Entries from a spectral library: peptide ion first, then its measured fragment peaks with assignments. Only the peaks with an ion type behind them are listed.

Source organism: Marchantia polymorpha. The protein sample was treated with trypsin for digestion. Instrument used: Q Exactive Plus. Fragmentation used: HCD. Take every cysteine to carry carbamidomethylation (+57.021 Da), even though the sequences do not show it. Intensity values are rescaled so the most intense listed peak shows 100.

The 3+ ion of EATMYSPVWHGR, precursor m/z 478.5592
[376.203, 100][y6++]  [555.277, 79][y4]  [751.399, 62][y6]  [136.076, 54][imm(Y)]  [175.119, 48][y1]
[419.719, 39][y7++]  [173.092, 37][a2]  [284.124, 34][b3-H2O]  [369.199, 32][y3]  [838.432, 30][y7]
[104.053, 29][imm(M)]  [110.071, 26][imm(H)]  [232.140, 25][y2]  [654.349, 24][y5]  [102.055, 23][a1]
[159.091, 17][imm(W)]  [183.076, 17][b2-H2O]  [1001.498, 13][y8]  [201.087, 10][b2]  [501.250, 10][y8++]
[278.143, 9][y4++]
Assignment confidence: 0.99

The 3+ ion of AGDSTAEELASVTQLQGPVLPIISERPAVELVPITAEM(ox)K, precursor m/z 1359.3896
[805.409, 100][y7]  [1055.082, 88][y19++]  [1238.202, 82][y23++]  [1473.299, 58][y27++]  [874.374, 54][b9]
[945.412, 49][b10]  [1294.210, 40][y24-NH3++ iso1]  [761.291, 38][b8]  [1113.500, 36][b12-H2O]  [1302.232, 34][y24++]
[893.471, 33][y16++]  [1566.349, 33][y29++]  [1209.688, 30][y22++]  [741.411, 30][y7-CH4SO]  [1523.331, 29][y28++ iso1]
[294.147, 29][y2]  [1423.294, 29][y26++ iso1]  [1206.196, 28][y23-CH4SO++]  [595.272, 26][y5]  [1014.432, 25][b11-H2O]
[1111.619, 24][y20++]  [1023.083, 23][y19-CH4SO++]  [1293.720, 21][y24-NH3++]  [856.364, 20][b9-H2O]  [927.401, 19][b10-H2O]
[632.246, 16][b7]  [950.010, 16][y17++]  [743.278, 15][b8-H2O]  [1032.443, 15][b11]  [494.225, 14][y4]
[1441.315, 14][y27-CH4SO++]  [1422.797, 13][y26++]  [503.207, 12][b6]  [1522.836, 11][y28++]  [614.238, 11][b7-H2O]
[1414.294, 11][y26-NH3++]  [1177.683, 11][y22-CH4SO++]  [485.197, 11][b6-H2O]  [861.472, 10][y16-CH4SO++]  [1214.550, 10][b13-H2O]
[1413.774, 9][y13]  [432.170, 9][b5]  [405.179, 8][y3-H2O]  [904.477, 8][y8]
Assignment confidence: 0.99

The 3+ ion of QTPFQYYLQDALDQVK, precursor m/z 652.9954
[136.076, 100][imm(Y)]  [788.413, 31][y7]  [373.187, 21][internal-PFQ]  [899.448, 20][y8-NH3]  [765.355, 19][b6]
[747.347, 18][b6-H2O]  [489.266, 17][y4]  [916.472, 17][y8]  [673.386, 16][y6]  [101.071, 12][a1]
[602.351, 11][y5]  [1029.558, 11][y9]  [244.092, 10][internal-QD]  [910.407, 10][b7-H2O]  [928.421, 10][b7]
[449.735, 9][y8-H2O++]  [147.113, 8][y1]  [374.239, 7][y3]  [242.150, 7][internal-LQ]  [584.280, 7][b5-H2O]
[536.247, 7][internal-PFQY]  [357.176, 7][internal-LQD]  [585.269, 6][b5-NH3]  [246.181, 6][y2]  [217.133, 5][internal-PF-CO]
[130.086, 5][y1-NH3]  [230.113, 5][b2]  [120.081, 5][imm(F)]  [699.309, 5][internal-PFQYY]  [245.129, 4][internal-PF]
[357.215, 4][y3-NH3]  [898.467, 4][y8-H2O]  [129.102, 4][y1-H2O]  [356.230, 4][y3-H2O]  [474.237, 4][b4]
[1192.613, 3][y10]  [212.103, 3][b2-H2O]  [415.184, 3][internal-DALD]  [202.118, 3][a2]  [300.154, 3][internal-DAL]
[292.130, 3][internal-QY]  [187.071, 3][internal-DA]  [299.139, 2][internal-YY-CO]  [327.133, 2][internal-YY]
Assignment confidence: 0.99

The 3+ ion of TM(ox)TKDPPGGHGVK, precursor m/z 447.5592
[129.102, 100][y1-H2O]  [374.708, 99][y8++]  [651.357, 83][y7]  [554.304, 58][y6]  [593.259, 53][b5]
[748.410, 46][y8]  [147.113, 39][y1]  [326.182, 37][y7++]  [529.260, 27][b5-CH4SO]  [249.090, 22][b2]
[345.177, 22][internal-TKD]  [130.086, 22][y1-NH3]  [575.248, 20][b5-H2O]  [345.660, 19][b6++]  [230.150, 17][internal-TK]
[157.097, 15][internal-GV]  [297.133, 14][b5++]  [505.253, 14][internal-PGGHGV]  [110.071, 12][imm(H)]  [303.202, 12][y3]
[185.092, 12][b2-CH4SO]  [690.313, 11][b6]  [336.654, 10][b6-H2O++]  [546.792, 10][y11++]  [327.164, 9][internal-TKD-H2O]
[492.210, 9][internal-M(ox)TKD]  [442.229, 8][internal-TKDP]  [863.438, 8][y9]  [440.261, 8][y4]  [497.285, 8][y5]
Assignment confidence: 0.99